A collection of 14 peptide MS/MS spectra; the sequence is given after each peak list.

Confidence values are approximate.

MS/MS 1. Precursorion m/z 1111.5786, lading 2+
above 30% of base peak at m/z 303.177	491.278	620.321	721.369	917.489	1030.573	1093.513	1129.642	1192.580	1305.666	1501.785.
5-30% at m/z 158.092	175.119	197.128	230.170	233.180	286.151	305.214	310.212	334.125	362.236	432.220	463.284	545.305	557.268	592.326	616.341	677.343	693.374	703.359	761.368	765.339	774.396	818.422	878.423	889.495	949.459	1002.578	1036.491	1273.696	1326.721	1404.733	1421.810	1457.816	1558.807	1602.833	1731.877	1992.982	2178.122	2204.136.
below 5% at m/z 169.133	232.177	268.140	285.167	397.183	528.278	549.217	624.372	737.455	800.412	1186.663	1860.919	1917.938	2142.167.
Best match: [+304.2071]-GEETPVIVGSALC[+45.9877]ALEQR
Certainty: 90%
Measured neutral mass: 2221.143 Da
What each peak is:
175.12 → y1
303.18 → y2
432.22 → y3
545.31 → y4
616.34 → y5
765.34 → y6
878.42 → y7
949.46 → y8
1036.49 → y9
1093.51 → y10
1192.58 → y11
1305.67 → y12
1404.73 → y13
1501.79 → y14
1602.83 → y15
1731.88 → y16
1860.92 → y17
362.24 → b1
491.28 → b2
620.32 → b3
721.37 → b4
818.42 → b5
917.49 → b6
1030.57 → b7
1129.64 → b8
1186.66 → b9
1273.70 → b10
1457.82 → b12
158.09 → y1-NH3
285.17 → y2-H2O
286.15 → y2-NH3
528.28 → y4-NH3
703.36 → b4-H2O
800.41 → b5-H2O
1326.72 → b11-H2O
463.28 → a2
592.33 → a3
693.37 → a4
889.50 → a6
1002.58 → a7
169.13 → internal PV-CO
197.13 → internal PV
310.21 → internal PVI
334.13 → internal ALC[+45.9877]
305.21 → tag ion

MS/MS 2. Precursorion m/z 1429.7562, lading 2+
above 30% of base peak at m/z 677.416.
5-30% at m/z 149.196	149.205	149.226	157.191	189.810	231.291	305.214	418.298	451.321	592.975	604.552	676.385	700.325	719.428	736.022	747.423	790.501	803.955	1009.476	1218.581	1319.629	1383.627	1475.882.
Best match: (tmtpro)-IEEAM(ox)DGSETPQLFTVLPEK(tmtpro)
Certainty: 90%
Chemical formula: C114[13C]14H206N24[15N]4O42S
Matched intensity: 74%
Measured neutral mass: 2857.498 Da
What each peak is:
451.32 → y1
677.42 → y3
790.50 → y4
1475.88 → y10
418.30 → b1
676.39 → b3
747.42 → b4
1009.48 → b6
1383.63 → b10
1218.58 → b9-CH4SO
1319.63 → b10-CH4SO
719.43 → a4
305.21 → tag ion

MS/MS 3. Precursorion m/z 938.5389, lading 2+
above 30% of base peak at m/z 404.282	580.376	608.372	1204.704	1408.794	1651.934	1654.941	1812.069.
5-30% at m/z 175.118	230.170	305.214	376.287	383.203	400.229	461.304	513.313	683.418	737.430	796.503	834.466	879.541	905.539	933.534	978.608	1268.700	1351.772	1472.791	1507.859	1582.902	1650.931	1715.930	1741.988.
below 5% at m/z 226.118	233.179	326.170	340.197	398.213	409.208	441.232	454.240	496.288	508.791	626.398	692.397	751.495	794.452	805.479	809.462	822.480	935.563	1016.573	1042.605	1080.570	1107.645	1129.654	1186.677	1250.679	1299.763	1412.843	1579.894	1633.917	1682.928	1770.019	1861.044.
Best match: (tmtpro)-VGFPEVM(ox)LGILPGAR
Certainty: 99%
Chemical formula: C80[13C]7H143N19[15N]2O22S
Matched intensity: 64%
Measured neutral mass: 1875.063 Da
What each peak is:
175.12 → y1
400.23 → y4
513.31 → y5
626.40 → y6
683.42 → y7
796.50 → y8
1042.61 → y10
1268.70 → y12
1472.79 → y14
404.28 → b1
461.30 → b2
608.37 → b3
834.47 → b5
933.53 → b6
1080.57 → b7
1250.68 → b9
383.20 → y4-NH3
496.29 → y5-NH3
879.54 → y9-CH4SO
978.61 → y10-CH4SO
1107.65 → y11-CH4SO
1204.70 → y12-CH4SO
1351.77 → y13-CH4SO
1408.79 → y14-CH4SO
1016.57 → b7-CH4SO
1129.65 → b8-CH4SO
1186.68 → b9-CH4SO
1299.76 → b10-CH4SO
1412.84 → b11-CH4SO
376.29 → a1
580.38 → a3
905.54 → a6
226.12 → internal PGA
326.17 → internal PEV
305.21 → tag ion

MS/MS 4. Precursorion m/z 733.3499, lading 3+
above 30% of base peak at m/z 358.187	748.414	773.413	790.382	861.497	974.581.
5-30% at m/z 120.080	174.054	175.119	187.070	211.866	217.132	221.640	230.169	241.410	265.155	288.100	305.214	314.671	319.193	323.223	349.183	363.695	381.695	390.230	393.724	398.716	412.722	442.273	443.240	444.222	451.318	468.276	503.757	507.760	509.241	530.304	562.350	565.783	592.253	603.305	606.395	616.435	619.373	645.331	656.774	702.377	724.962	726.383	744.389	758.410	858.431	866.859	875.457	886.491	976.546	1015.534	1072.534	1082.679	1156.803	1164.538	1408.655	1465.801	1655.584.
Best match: [+304.2071]-HSM[+15.9949]NPFC[+45.9877]EIAVEEAVR
Certainty: 90%
Measured neutral mass: 2197.028 Da
What each peak is:
175.12 → y1
603.31 → y5
702.38 → y6
773.41 → y7
886.49 → y8
1015.53 → y9
1164.54 → y10
1408.66 → y12
442.27 → b1
221.64 → b1 2+
265.16 → b2 2+
790.38 → b4
444.22 → b5 2+
592.25 → b7 2+
656.77 → b8 2+
726.38 → b4-CH4SO
509.24 → b6-NH3 2+
120.08 → immonium F
305.21 → tag ion

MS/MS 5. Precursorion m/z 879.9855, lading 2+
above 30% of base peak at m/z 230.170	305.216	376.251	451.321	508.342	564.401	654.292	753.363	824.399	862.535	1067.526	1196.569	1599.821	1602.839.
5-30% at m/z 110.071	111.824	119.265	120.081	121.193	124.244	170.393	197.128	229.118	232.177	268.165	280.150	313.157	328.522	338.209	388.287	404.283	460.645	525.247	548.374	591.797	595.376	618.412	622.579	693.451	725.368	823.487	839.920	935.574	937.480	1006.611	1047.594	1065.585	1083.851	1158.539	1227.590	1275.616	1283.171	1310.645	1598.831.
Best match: [+304.2071]-AC[+45.9877]EVALEEIK[+304.2071]
Certainty: 90%
Measured neutral mass: 1757.956 Da
What each peak is:
451.32 → y1
564.40 → y2
693.45 → y3
935.57 → y5
1006.61 → y6
376.25 → b1
525.25 → b2
654.29 → b3
753.36 → b4
824.40 → b5
937.48 → b6
725.37 → a4
305.22 → tag ion

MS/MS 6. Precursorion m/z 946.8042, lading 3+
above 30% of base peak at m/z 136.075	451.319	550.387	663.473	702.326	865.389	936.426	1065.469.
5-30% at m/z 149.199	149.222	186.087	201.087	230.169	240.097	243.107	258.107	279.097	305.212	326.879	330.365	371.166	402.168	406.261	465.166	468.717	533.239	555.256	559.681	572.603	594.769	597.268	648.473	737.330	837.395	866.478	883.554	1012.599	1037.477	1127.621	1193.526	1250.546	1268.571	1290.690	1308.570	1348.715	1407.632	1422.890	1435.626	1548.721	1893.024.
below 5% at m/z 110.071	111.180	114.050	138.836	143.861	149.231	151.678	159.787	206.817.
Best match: [+304.2071]-TC[+45.9877]FYAEQGGQIYDEGYLVK[+304.2071]
Certainty: 90%
Measured neutral mass: 2837.391 Da
What each peak is:
451.32 → y1
550.39 → y2
663.47 → y3
883.55 → y5
1012.60 → y6
1127.62 → y7
1290.69 → y8
406.26 → b1
555.26 → b2
702.33 → b3
865.39 → b4
936.43 → b5
1065.47 → b6
1193.53 → b7
1250.55 → b8
1435.63 → b10
1548.72 → b11
837.40 → a4
1037.48 → a6
1407.63 → a10
186.09 → internal QG
201.09 → internal AE
240.10 → internal EQ-H2O
243.11 → internal QGG
258.11 → internal EQ
279.10 → internal YD
371.17 → internal QGGQ
136.08 → immonium Y
305.21 → tag ion

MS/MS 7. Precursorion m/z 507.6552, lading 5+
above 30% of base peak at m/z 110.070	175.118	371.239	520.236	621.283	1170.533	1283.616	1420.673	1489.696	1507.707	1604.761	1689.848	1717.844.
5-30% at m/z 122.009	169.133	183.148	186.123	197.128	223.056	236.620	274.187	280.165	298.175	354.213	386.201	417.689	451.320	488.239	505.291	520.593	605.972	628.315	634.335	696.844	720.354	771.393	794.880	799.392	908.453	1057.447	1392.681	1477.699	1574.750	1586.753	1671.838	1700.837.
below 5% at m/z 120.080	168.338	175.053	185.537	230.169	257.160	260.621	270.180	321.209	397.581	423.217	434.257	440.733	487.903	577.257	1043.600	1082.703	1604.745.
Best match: [+304.2071]-EAEHHC[+45.9877]LLHSPIPVTC[+45.9877]PVR
Certainty: 90%
Measured neutral mass: 2533.240 Da
What each peak is:
175.12 → y1
274.19 → y2
371.24 → y3
186.12 → y3 2+
520.24 → y4
260.62 → y4 2+
621.28 → y5
720.35 → y6
434.26 → b1
505.29 → b2
634.34 → b3
771.39 → b4
386.20 → b4 2+
908.45 → b5
1057.45 → b6
1170.53 → b7
1283.62 → b8
1420.67 → b9
1507.71 → b10
1604.76 → b11
1717.84 → b12
257.16 → y2-NH3
354.21 → y3-NH3
799.39 → y7-H2O
1489.70 → b10-H2O
1586.75 → b11-H2O
1392.68 → a9
1689.85 → a12
169.13 → internal PV-CO
197.13 → internal PV
280.17 → internal SPI-H2O
298.18 → internal SPI
110.07 → immonium H

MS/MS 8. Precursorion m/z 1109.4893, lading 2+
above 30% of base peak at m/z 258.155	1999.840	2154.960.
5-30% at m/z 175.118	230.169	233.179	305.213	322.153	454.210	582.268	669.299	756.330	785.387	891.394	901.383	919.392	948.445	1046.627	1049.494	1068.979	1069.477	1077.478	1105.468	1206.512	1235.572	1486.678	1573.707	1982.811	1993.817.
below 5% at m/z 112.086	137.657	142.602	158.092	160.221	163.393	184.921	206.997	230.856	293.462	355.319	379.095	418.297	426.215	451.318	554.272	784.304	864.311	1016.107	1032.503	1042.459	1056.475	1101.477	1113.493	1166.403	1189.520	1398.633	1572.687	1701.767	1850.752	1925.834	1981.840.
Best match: [+304.2071]-C[+45.9877]QSSYWTYGNIQDM[+15.9949]R
Certainty: 90%
Measured neutral mass: 2216.964 Da
What each peak is:
175.12 → y1
322.15 → y2
1113.49 → y9
454.21 → b1
582.27 → b2
669.30 → b3
756.33 → b4
919.39 → b5
1105.47 → b6
1206.51 → b7
158.09 → y1-NH3
258.16 → y2-CH4SO
785.39 → y7-CH4SO
948.45 → y8-CH4SO
1049.49 → y9-CH4SO
1235.57 → y10-CH4SO
1398.63 → y11-CH4SO
901.38 → b5-H2O
426.22 → a1
554.27 → a2
891.39 → a5
1077.48 → a6
112.09 → immonium R-NH3
305.21 → tag ion

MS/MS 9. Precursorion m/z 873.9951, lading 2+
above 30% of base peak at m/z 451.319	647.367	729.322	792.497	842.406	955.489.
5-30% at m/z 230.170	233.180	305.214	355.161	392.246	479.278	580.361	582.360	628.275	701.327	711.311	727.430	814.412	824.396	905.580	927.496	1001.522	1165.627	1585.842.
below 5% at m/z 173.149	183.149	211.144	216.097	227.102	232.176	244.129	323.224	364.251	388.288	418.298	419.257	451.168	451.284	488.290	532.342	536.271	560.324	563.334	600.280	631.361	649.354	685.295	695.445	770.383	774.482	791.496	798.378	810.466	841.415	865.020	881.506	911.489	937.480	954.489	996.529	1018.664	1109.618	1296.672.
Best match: [+304.2071]-SSC[+45.9877]TIIPLMK[+304.2071]
Certainty: 90%
Measured neutral mass: 1745.976 Da
What each peak is:
451.32 → y1
582.36 → y2
695.45 → y3
792.50 → y4
905.58 → y5
1018.66 → y6
392.25 → b1
479.28 → b2
628.28 → b3
729.32 → b4
842.41 → b5
955.49 → b6
1165.63 → b8
1296.67 → b9
774.48 → y4-H2O
711.31 → b4-H2O
824.40 → b5-H2O
937.48 → b6-H2O
364.25 → a1
451.28 → a2
600.28 → a3
701.33 → a4
814.41 → a5
927.50 → a6
183.15 → internal IP-CO
211.14 → internal IP
451.17 → internal SC[+45.9877]TI
305.21 → tag ion

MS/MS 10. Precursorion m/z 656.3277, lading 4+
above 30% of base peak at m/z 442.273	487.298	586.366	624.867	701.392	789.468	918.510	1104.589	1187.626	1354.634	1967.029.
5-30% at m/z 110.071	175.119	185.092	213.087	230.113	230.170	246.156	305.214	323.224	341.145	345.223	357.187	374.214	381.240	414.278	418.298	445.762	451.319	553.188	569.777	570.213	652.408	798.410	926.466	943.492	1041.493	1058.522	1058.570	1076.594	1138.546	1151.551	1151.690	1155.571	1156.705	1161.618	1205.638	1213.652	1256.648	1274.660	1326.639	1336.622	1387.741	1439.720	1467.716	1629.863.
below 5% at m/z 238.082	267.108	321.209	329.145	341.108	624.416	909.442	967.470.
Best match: [+304.2071]-HPLHEWTC[+45.9877]LPDQNDVIQAR
Certainty: 90%
Measured neutral mass: 2621.282 Da
What each peak is:
175.12 → y1
246.16 → y2
374.21 → y3
487.30 → y4
586.37 → y5
701.39 → y6
943.49 → y8
1058.52 → y9
1155.57 → y10
442.27 → b1
652.41 → b3
789.47 → b4
918.51 → b5
1104.59 → b6
1205.64 → b7
1354.63 → b8
1467.72 → b9
357.19 → y3-NH3
798.41 → y7-NH3
926.47 → y8-NH3
1041.49 → y9-NH3
1138.55 → y10-NH3
569.78 → y10-NH3 2+
1187.63 → b7-H2O
1336.62 → b8-H2O
414.28 → a1
624.42 → a3
1076.59 → a6
1326.64 → a8
1439.72 → a9
185.09 → internal PD-CO
213.09 → internal PD
267.11 → internal HE
329.15 → internal NDV
341.15 → internal PDQ
570.21 → internal PDQND
110.07 → immonium H
305.21 → tag ion

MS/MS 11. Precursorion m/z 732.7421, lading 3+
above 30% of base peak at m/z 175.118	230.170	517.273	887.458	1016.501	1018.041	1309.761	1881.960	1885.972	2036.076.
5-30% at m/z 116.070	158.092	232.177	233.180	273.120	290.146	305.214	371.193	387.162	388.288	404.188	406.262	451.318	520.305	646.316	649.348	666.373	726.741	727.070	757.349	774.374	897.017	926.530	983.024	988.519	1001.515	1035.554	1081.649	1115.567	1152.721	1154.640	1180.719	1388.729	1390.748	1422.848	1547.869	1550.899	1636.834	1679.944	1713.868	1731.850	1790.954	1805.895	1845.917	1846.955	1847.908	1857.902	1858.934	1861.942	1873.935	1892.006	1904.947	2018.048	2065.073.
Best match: (tmtpro)-TNEK(tmtpro)VELQELNDR
Certainty: 99%
Chemical formula: C81[13C]14H160N22[15N]4O32
Matched intensity: 55%
Measured neutral mass: 2195.204 Da
What each peak is:
175.12 → y1
290.15 → y2
404.19 → y3
517.27 → y4
646.32 → y5
774.37 → y6
887.46 → y7
1016.50 → y8
1115.57 → y9
1547.87 → y10
1790.95 → y12
406.26 → b1
520.31 → b2
649.35 → b3
1081.65 → b4
1180.72 → b5
1309.76 → b6
1422.85 → b7
1550.90 → b8
1679.94 → b9
897.02 → b10 2+
158.09 → y1-NH3
273.12 → y2-NH3
387.16 → y3-NH3
757.35 → y6-NH3
1152.72 → a5
726.74 → precursor-H2O 3+
727.07 → precursor-NH3 3+
371.19 → internal ELQ
305.21 → tag ion

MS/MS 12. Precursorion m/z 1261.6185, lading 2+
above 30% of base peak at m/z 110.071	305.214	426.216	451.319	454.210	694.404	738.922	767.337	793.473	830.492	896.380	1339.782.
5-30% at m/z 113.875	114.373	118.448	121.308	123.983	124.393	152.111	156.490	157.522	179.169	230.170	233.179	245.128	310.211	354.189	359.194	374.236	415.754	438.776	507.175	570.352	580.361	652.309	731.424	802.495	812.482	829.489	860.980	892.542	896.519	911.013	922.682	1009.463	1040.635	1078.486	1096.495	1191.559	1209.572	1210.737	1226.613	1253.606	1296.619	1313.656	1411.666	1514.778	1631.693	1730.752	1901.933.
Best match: [+304.2071]-C[+45.9877]PTDELSLSNC[+45.9877]AVVNEK[+304.2071]
Certainty: 90%
Measured neutral mass: 2521.222 Da
What each peak is:
451.32 → y1
580.36 → y2
694.40 → y3
793.47 → y4
892.54 → y5
1226.61 → y8
1313.66 → y9
454.21 → b1
652.31 → b3
767.34 → b4
896.38 → b5
1009.46 → b6
1096.50 → b7
1209.57 → b8
1296.62 → b9
1078.49 → b7-H2O
1191.56 → b8-H2O
426.22 → a1
305.21 → tag ion

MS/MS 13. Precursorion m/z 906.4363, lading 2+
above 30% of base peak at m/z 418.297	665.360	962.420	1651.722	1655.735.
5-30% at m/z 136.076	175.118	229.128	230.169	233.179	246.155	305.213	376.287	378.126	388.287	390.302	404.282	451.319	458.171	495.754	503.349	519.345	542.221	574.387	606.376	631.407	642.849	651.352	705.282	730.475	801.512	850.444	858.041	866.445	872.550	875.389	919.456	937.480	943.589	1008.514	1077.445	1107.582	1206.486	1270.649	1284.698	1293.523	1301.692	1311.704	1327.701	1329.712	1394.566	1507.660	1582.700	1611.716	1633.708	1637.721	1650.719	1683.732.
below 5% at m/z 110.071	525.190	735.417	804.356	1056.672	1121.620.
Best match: [+304.2071]-LTSEDSAVYFC[+45.9877]AR
Certainty: 90%
Measured neutral mass: 1810.858 Da
What each peak is:
175.12 → y1
246.16 → y2
542.22 → y4
705.28 → y5
804.36 → y6
875.39 → y7
962.42 → y8
1077.45 → y9
1206.49 → y10
1293.52 → y11
1394.57 → y12
418.30 → b1
519.35 → b2
606.38 → b3
735.42 → b4
850.44 → b5
937.48 → b6
1008.51 → b7
1107.58 → b8
1270.65 → b9
229.13 → y2-NH3
378.13 → y3-NH3
525.19 → y4-NH3
919.46 → b6-H2O
390.30 → a1
136.08 → immonium Y
305.21 → tag ion

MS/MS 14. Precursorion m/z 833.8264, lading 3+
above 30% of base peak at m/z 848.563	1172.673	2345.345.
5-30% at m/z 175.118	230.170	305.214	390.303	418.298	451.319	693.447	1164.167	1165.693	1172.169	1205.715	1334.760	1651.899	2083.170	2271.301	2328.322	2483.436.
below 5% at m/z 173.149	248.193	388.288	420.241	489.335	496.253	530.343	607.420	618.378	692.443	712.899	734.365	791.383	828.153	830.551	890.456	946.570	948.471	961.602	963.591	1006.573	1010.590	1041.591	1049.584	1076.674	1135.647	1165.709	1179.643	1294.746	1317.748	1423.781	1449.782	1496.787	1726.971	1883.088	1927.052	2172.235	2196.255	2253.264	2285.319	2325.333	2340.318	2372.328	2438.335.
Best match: (tmtpro)-IAEK(tmtpro)DEEIDQLK(tmtpro)R
Certainty: 99%
Chemical formula: C91[13C]21H190N22[15N]6O34
Matched intensity: 32%
Measured neutral mass: 2498.457 Da
What each peak is:
175.12 → y1
607.42 → y2
848.56 → y4
963.59 → y5
1076.67 → y6
1205.72 → y7
1334.76 → y8
1449.78 → y9
1041.59 → y12 2+
418.30 → b1
489.34 → b2
618.38 → b3
1165.71 → b5
1294.75 → b6
1423.78 → b7
1651.90 → b9
2325.33 → b12
830.55 → y4-H2O
946.57 → y5-NH3
390.30 → a1
828.15 → precursor-NH3 3+
305.21 → tag ion

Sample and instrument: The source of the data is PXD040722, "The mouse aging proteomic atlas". Taxonomy: Mus musculus. Digested with trypsin. Data were collected on Orbitrap Fusion Lumos.